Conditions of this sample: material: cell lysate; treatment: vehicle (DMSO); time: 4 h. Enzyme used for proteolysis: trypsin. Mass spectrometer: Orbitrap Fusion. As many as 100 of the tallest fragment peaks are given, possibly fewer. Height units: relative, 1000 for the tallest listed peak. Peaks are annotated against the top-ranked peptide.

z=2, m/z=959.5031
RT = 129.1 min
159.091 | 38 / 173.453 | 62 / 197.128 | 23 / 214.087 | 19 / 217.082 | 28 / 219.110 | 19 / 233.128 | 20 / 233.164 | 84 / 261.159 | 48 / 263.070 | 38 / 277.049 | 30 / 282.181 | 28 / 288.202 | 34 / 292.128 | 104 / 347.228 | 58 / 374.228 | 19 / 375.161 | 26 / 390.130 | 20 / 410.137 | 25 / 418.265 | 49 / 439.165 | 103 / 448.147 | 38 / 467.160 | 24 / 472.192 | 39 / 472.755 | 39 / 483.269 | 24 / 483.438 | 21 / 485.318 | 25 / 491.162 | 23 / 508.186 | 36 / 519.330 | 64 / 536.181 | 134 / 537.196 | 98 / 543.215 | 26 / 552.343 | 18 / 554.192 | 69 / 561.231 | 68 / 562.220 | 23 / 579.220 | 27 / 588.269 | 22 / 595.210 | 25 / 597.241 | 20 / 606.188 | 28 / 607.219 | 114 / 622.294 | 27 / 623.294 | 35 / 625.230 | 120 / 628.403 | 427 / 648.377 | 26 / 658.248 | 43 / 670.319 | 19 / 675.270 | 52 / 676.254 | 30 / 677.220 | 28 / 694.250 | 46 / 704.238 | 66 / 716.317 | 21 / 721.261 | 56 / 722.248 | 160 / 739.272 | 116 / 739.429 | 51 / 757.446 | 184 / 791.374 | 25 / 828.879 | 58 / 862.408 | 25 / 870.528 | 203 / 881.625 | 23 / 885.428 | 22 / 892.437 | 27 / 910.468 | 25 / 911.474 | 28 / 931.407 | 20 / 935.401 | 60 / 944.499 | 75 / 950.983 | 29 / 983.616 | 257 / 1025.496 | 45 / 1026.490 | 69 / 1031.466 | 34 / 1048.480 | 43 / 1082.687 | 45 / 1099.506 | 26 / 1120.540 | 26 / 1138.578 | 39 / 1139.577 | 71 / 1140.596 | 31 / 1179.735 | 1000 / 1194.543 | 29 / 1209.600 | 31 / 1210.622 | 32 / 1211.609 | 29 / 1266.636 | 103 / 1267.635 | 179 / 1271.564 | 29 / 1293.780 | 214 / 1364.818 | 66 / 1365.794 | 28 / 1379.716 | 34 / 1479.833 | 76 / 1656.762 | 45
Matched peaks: 347.228: y3 +SLK | 418.265: y4 +A | 628.403: y6 +PI | 757.446: y7 +E | 870.528: y8 +L | 983.616: y9 +L | 1082.687: y10 +V | 1179.735: y11 +P | 1293.780: y12 +N | 1364.818: y13 +A | 1479.833: y14 +D | 292.128: b3 +SGF | 439.165: b4 +M(ox) | 554.192: b5 +D | 625.230: b6 +A | 739.272: b7 +N | 935.401: b9 +PV | 1048.480: b10 +L | 739.429: y7-H2O | 536.181: b5-H2O | 561.231: b6-CH4SO | 607.219: b6-H2O | 675.270: b7-CH4SO | 721.261: b7-H2O | 722.248: b7-NH3 | 950.983: precursor-NH3^2+ | 197.128: PV internal | 263.070: M(ox)D internal | 282.181: PIA internal | 410.137: FM(ox)D internal | 448.147: M(ox)DAN internal | 467.160: GFM(ox)D internal | 552.343: PVLLE internal
Proposed peptides: {"SGFM(ox)DANPVLLEPIASLK": "high"}
Modified residues: oxidation on M4
Explained intensity: 61%
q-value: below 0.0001
Source protein: Putative translation elongation factor G (CLOSTASPAR_05682, C0D8T3)
Position in protein: 591-608
Taxon: [Clostridium] asparagiforme
Precursor neutral mass: 1916.992 Da
Order taken from the database: S1-F3, P13-I14, S16-K18